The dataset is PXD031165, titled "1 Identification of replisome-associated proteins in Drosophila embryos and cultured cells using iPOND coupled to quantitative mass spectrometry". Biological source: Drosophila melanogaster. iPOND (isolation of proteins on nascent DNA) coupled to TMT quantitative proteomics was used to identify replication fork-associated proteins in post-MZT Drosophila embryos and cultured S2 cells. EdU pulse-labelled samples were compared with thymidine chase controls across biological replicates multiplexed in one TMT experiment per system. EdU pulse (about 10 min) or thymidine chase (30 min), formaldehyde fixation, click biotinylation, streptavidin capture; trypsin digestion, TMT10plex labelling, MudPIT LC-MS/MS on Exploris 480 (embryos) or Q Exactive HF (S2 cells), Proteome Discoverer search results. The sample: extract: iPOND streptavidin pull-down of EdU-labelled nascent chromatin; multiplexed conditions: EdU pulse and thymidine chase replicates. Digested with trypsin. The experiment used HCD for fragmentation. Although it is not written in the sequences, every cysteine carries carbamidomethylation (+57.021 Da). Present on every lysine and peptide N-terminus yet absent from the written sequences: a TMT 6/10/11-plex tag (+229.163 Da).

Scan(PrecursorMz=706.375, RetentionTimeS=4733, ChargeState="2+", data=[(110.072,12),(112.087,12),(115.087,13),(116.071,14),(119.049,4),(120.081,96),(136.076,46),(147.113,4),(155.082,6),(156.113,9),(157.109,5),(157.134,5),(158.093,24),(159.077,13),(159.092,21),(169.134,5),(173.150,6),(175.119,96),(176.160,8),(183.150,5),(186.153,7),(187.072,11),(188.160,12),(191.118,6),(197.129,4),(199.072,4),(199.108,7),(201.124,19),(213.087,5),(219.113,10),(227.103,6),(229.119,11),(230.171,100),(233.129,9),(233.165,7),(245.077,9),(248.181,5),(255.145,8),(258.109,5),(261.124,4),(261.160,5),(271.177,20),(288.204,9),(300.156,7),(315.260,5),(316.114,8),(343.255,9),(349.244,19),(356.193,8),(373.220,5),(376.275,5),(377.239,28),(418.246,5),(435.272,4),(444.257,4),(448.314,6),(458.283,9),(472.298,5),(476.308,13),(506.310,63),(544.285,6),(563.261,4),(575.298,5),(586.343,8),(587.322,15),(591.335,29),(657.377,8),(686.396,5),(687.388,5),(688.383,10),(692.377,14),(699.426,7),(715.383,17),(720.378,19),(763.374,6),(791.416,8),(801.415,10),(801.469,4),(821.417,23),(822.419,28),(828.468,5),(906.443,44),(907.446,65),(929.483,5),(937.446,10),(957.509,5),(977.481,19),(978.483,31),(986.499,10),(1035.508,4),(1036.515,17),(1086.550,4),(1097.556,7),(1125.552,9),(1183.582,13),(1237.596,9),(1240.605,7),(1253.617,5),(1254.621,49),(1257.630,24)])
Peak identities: y1 175.12, y2 288.20, y3 435.27, y4 506.31, y6 692.38, y7 821.42, y9 1035.51, b1 377.24, b2 476.31, b3 591.34, b4 720.38, b5 791.42, b6 906.44, b7 977.48, y1-H2O 157.11, y1-NH3 158.09, y2-NH3 271.18, y3-NH3 418.25, a1 349.24, a2 448.31, internal ADA 258.11, internal DEA 316.11, R-NH3 immonium 112.09, F immonium 120.08, intact tag 230.17
Match: FVDEADAFLR
Assignment confidence: 99%
Mods: only the fixed ones
Chemical formula: C62[13C]4H99N14[15N]O19
Monoisotopic mass: 1410.7346 Da
Matched intensity: 46%
Source protein: ATPase family AAA domain-containing protein 3A homolog (bor, Q9VEX6)
Protein positions: 415-424
Taxon: Drosophila melanogaster
Precursor neutral mass: 1410.735 Da
Termini: one end was not made by the enzyme